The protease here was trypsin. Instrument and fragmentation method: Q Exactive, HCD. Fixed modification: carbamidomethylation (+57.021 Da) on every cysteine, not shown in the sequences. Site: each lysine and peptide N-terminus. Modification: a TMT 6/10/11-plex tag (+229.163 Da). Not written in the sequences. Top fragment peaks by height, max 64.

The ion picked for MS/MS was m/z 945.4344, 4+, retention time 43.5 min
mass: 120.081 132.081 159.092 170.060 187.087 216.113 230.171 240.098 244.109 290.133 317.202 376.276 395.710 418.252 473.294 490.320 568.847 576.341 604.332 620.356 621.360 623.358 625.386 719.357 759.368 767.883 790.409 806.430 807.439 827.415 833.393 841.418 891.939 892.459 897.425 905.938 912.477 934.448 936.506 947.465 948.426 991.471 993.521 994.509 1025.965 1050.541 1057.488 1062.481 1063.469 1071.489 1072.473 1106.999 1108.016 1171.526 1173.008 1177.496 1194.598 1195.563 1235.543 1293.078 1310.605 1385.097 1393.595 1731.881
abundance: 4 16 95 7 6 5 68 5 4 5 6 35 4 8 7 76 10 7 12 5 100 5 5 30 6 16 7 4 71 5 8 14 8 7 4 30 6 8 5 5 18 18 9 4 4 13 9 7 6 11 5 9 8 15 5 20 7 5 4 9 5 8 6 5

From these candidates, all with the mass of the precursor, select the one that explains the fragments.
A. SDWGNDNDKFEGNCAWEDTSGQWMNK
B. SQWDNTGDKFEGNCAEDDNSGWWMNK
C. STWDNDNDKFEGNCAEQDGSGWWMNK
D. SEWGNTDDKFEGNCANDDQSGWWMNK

The answer is C. Matches (b and y ions) = 5 for A, 8 for B, 26 for C and 8 for D.

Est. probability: 0.99
Peak assignments:
* 120.081 = F immonium
* 159.092 = W immonium
* 216.113 = int(GW-CO)
* 230.171 = intact tag
* 244.109 = int(GW)
* 317.202 = b1
* 376.276 = y1
* 395.710 = y4-NH3 2+
* 418.252 = b2
* 473.294 = y2-NH3
* 490.320 = y2
* 576.341 = a3
* 604.332 = b3
* 621.360 = y3
* 719.357 = b4
* 759.368 = b9-NH3 2+
* 767.883 = b9 2+
* 790.409 = y4-NH3
* 807.439 = y4
* 833.393 = b5
* 841.418 = b10 2+
* 897.425 = b11-NH3 2+
* 905.938 = b11 2+
* 934.448 = b12 2+
* 948.426 = b6
* 991.471 = b13 2+
* 993.521 = y5
* 1050.541 = y6
* 1062.481 = b7
* 1071.489 = b14 2+
* 1106.999 = b15 2+
* 1171.526 = b16 2+
* 1177.496 = b8
* 1194.598 = y8
* 1235.543 = b17 2+
* 1293.078 = b18 2+
* 1385.097 = b21-NH3 2+
* 1393.595 = b21 2+